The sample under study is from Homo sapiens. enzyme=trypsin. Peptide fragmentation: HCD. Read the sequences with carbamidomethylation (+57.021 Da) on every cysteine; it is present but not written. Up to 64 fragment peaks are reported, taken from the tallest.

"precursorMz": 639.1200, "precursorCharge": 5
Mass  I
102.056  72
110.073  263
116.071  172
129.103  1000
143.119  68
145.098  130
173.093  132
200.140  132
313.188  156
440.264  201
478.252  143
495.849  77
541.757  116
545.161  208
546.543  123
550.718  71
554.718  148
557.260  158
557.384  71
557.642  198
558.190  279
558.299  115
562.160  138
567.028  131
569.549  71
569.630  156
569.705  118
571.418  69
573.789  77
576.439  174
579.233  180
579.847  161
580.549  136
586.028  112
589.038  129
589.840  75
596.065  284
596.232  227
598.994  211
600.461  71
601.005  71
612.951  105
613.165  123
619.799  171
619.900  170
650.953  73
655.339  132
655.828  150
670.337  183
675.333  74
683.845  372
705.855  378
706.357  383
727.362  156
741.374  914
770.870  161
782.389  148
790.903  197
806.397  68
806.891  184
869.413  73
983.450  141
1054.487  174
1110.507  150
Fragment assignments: 129.10 y1-18; 741.37 b16^2; 706.36 b15^2 iso1; 705.86 b15^2; 683.85 y13^2; 110.07 imm. H; 440.26 y4; 790.90 b17^2; 670.34 b14^2; 1054.49 y10; 770.87 y15^2; 313.19 internal PSK; 727.36 y14^2; 782.39 b17-17^2; 983.45 y9; 173.09 b2; 145.10 a2; 558.30 b6; 675.33 y13-17^2; 869.41 y8; 102.06 imm. E; 806.40 y16^2
Best hit: TAAKGEAAAERPGEAAVASSPSKANGQEN[+0.9840]GHVK
Assignment confidence: medium
Also possible: TAAKGEAAAERPGEAAVASSPSKANGQ[+0.9840]ENGHVK - very low
These differ only in where the modification sits.
Protein: Myristoylated alanine-rich C-kinase substrate (MARCKS, P29966); Taxon: Homo sapiens